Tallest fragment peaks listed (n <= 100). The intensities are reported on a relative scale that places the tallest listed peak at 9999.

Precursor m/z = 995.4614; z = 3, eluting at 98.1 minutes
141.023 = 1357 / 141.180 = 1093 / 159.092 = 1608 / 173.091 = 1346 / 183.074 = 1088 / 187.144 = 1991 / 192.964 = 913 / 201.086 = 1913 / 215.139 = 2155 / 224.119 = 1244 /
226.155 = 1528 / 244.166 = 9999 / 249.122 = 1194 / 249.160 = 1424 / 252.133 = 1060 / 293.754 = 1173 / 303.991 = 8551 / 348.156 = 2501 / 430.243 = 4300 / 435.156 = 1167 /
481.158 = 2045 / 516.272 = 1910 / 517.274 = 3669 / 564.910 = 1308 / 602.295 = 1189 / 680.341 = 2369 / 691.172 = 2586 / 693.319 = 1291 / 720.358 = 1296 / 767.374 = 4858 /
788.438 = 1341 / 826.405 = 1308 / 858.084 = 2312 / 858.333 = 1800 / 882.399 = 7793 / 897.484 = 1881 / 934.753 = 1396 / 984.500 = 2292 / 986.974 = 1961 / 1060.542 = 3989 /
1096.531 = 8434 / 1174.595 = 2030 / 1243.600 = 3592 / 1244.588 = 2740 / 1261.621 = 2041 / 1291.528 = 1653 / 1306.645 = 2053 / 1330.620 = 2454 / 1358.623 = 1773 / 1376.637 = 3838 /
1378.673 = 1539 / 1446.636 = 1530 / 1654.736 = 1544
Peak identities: 159.092 (imm W) | 173.091 (a2) | 183.074 (b2-H2O) | 187.144 (int(TL-CO)) | 201.086 (b2) | 215.139 (int(TL)) | 226.155 (y2-H2O) | 244.166 (y2) | 249.122 (int(FT)) | 348.156 (b3) | 430.243 (y3) | 481.158 (int(SDYD)) | 517.274 (y4) | 680.341 (y5) | 767.374 (y6) | 882.399 (y7) | 897.484 (b8) | 1060.542 (b9) | 1096.531 (y9) | 1174.595 (b10) | 1243.600 (y10) | 1244.588 (b11-NH3) | 1261.621 (b11) | 1330.620 (y11) | 1358.623 (b12-H2O) | 1376.637 (b12) | 1654.736 (b14)
ID: EAFILSHVYNSDYDSFTLDSYSWPK, probability 98%
Modifications: none; Precursor error: +2.4 ppm; Intensity explained: 64%; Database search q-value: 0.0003; Measured neutral mass: 2983.362 Da

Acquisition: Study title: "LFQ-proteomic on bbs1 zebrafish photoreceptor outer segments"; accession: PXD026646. Species sampled: Danio rerio. Recorded for this sample: material: photoreceptor outer segments (retina); genotype: wild type sibling; time: adult, 5 months; extract: sucrose gradient enriched outer segments. Proteins were proteolysed with trypsin. Mass spectrometer: Q Exactive HF. Fragmentation method: HCD.